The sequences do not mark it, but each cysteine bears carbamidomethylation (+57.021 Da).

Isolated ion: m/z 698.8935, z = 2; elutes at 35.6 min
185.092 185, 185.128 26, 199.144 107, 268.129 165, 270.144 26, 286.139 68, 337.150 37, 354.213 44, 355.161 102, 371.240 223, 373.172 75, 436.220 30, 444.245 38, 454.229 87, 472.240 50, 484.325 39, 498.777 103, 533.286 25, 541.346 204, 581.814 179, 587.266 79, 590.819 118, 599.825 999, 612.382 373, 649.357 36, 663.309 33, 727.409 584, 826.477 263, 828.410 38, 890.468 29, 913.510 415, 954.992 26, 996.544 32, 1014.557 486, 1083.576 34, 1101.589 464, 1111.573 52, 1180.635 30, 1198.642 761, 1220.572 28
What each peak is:
y3+ +PVR	371.240
y4+ +L	484.325
y5+ +G	541.346
y6+ +A	612.382
y7+ +D	727.409
y8+ +V	826.477
y9+ +S	913.510
y10+ +T	1014.557
y11+ +S	1101.589
y12+ +P	1198.642
y12++	599.825
y13++ +V	649.357
b2+ +VV	199.144
y3-NH3+	354.213
y10-H2O+	996.544
y10-H2O++	498.777
y11-H2O+	1083.576
y12-H2O+	1180.635
y12-H2O++	590.819
internal PS	185.092
internal PST-H2O	268.129
internal PST	286.139
internal PSTS	373.172
internal PSTSV	472.240
internal PSTSVD	587.266
Call: VVPSTSVDAGLPVR (confidence 0.99)
Modifications: none
Molecular formula: C61H105N17O20
Calculated mass: 1395.7722 Da
Precursor mass error: +0.2 ppm
Bonds covered: 11 of 13
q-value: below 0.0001
Neutral mass: 1395.772 Da
Residues whose order the peaks leave open: P12-R14

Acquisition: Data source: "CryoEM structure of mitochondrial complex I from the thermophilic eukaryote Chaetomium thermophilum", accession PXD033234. This sample is of Thermochaetoides thermophila origin. The sample: material: purified mitochondrial complex I. For digestion, trypsin was used. The instrument was Orbitrap Fusion Lumos, and the fragmentation method was HCD.